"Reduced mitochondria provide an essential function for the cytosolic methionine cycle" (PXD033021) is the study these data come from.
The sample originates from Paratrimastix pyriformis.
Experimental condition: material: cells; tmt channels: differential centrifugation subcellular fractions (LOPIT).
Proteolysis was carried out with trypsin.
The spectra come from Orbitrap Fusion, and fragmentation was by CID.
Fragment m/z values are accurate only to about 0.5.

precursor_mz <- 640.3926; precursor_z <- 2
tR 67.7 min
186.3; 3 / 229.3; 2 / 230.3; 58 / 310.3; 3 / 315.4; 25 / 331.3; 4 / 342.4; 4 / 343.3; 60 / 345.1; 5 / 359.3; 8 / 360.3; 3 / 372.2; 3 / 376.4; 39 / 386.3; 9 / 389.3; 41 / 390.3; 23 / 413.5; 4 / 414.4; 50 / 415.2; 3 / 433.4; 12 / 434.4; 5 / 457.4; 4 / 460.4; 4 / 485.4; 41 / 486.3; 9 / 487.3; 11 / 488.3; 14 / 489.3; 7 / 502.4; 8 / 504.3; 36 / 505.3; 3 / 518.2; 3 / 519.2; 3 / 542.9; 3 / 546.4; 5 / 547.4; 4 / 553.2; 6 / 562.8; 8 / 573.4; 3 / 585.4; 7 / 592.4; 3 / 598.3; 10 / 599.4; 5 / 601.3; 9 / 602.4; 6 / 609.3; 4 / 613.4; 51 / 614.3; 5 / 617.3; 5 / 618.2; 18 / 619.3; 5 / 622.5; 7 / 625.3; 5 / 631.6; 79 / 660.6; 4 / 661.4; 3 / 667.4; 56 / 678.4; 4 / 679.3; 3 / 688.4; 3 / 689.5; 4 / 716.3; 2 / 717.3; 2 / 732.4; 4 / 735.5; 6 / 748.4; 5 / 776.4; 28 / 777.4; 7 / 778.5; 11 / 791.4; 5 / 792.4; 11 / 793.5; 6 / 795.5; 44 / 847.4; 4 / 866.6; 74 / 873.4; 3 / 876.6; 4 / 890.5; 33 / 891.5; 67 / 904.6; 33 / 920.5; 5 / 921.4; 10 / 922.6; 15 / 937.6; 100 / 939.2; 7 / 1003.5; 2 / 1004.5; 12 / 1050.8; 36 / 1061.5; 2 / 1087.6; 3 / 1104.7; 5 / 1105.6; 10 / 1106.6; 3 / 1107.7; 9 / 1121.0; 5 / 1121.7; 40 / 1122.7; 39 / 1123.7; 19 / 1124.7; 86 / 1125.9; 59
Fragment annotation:
a_1	315.4
b_1	343.3
y_1-NH3	359.3
y_1	376.4
a_2	386.3
b_2	414.4
b_2 13C	415.2
a_3	457.4
b_3	485.4
y_2-NH3	487.3
y_2	504.3
y_2 13C	505.3
b_4	613.4
b_4 13C	614.3
precursor-H2O++	631.6
y_3	667.4
b_5	776.4
b_5 13C	777.4
y_4-NH3	778.5
y_4	795.5
y_5	866.6
a_6	876.6
b_6	904.6
y_6	937.6
Best match: (+229.16)-LAAQYQK(+229.16), probability 0.99
Chemical formula: C53[13C]8H100N12[15N]2O15
Explained intensity: 47%
Backbone bonds with an ion: 6 of 6
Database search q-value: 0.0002
Protein's organism: Paratrimastix pyriformis
Order taken from the database: none